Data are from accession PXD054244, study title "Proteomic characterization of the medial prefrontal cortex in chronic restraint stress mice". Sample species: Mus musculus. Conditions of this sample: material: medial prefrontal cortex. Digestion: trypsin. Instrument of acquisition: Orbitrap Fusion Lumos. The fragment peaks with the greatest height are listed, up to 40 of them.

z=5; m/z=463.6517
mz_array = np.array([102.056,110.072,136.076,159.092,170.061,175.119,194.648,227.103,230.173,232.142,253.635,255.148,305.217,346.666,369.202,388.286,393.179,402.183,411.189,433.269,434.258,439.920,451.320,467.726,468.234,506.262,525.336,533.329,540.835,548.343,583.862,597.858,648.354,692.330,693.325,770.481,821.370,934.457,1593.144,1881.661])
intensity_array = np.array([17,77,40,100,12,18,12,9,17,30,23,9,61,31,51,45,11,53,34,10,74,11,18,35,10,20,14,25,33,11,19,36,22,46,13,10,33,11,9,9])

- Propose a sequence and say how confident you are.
  * [+304.2071]-EVDK[+304.2071]NWLEGEHHGR (0.99)

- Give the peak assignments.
  imm E	102.056
imm H	110.072
imm W	159.092
y(1)	175.119
y(2)	232.142
y(4)++	253.635
cleaved tag	305.217
y(6)++	346.666
y(3)	369.202
y(7)-H2O++	402.183
y(7)++	411.189
b(1)	434.258
y(8)++	467.726
y(4)	506.262
b(2)	533.329
b(4)++	540.835
int DK[+304.2071]	548.343
b(5)++	597.858
b(3)	648.354
y(6)	692.330
y(7)	821.370
y(8)	934.457